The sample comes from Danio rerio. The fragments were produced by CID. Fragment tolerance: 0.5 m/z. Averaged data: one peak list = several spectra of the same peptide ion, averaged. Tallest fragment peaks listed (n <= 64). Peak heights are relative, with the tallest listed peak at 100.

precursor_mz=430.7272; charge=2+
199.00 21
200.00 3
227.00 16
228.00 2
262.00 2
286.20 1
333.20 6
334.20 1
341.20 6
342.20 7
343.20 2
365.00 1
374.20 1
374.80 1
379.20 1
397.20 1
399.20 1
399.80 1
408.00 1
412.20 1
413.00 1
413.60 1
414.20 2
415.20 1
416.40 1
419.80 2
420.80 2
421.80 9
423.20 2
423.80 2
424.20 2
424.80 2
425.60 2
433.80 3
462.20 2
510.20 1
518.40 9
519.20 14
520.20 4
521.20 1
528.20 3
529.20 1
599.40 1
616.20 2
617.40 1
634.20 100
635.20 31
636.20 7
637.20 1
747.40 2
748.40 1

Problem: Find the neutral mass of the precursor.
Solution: 859.440 Da, i.e. (m/z − 1.00728) × 2.

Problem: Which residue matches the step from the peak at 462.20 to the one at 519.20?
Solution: The distance between the peaks is 57.00, which fits the residue mass of glycine (G), 57.02.

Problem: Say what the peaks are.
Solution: 262.00 y2 +SR, 333.20 y3 +A, 462.20 y4 +E, 519.20 y5 +G, 634.20 y6 +D, 747.40 y7 +L, 227.00 b2 +LL, 342.20 b3 +D, 528.20 b5 +GE, 616.20 y6-18, 199.00 a2, 421.80 prec-18^2+, 520.20 y5 M+1, 529.20 b5 M+1, 635.20 y6 M+1, 748.40 y7 M+1

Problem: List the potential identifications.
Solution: LLDGEASR (confidence 0.99)

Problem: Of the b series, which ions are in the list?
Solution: b2, b3 and b5.